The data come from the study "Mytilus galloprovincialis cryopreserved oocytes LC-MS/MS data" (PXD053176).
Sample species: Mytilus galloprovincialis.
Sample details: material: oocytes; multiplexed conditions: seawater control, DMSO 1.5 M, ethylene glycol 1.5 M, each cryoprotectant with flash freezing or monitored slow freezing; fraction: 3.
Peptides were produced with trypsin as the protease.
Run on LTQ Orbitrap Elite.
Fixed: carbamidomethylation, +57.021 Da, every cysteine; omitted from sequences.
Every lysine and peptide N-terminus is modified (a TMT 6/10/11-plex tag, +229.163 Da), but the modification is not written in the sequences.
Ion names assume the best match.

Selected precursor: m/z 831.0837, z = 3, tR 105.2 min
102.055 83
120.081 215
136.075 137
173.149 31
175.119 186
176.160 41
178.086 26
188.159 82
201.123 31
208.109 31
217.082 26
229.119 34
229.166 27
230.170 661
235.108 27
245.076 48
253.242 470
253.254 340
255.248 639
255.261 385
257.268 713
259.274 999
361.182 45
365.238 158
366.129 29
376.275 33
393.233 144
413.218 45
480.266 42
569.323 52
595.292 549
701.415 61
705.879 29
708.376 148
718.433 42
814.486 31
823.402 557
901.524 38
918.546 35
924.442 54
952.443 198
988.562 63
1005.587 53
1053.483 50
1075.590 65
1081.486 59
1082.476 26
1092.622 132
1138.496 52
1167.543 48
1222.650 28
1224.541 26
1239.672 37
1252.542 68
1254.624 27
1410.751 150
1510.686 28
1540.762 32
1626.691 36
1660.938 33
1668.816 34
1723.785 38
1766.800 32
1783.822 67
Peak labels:
  175.12 y1 +R
  361.18 y3 +GE
  718.43 y4 +K
  1005.59 y7 +SSI
  1092.62 y8 +S
  1410.75 y11 +GNF
  705.88 y11^2
  393.23 b1 +Y
  480.27 b2 +S
  595.29 b3 +D
  708.38 b4 +I
  823.40 b5 +D
  952.44 b6 +E
  1081.49 b7 +E
  1252.54 b9 +GN
  701.42 y4-NH3
  901.52 y6-NH3
  988.56 y7-NH3
  1075.59 y8-NH3
  1222.65 y9-NH3
  365.24 a1
  102.06 imm E
  120.08 imm F
  136.08 imm Y
  230.17 whole tag
Rank 1: YSDIDEEGNFSSSIKGER, probability 0.99
Modified residues: only the fixed ones
Error: +0.5 ppm
Matched intensity: 45%
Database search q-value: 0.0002
From protein: Acyl-coenzyme A oxidase (MGAL_10B014494, A0A8B6F498)
Protein positions: 301-318
Protein's organism: Mytilus galloprovincialis
Neutral mass: 2490.229 Da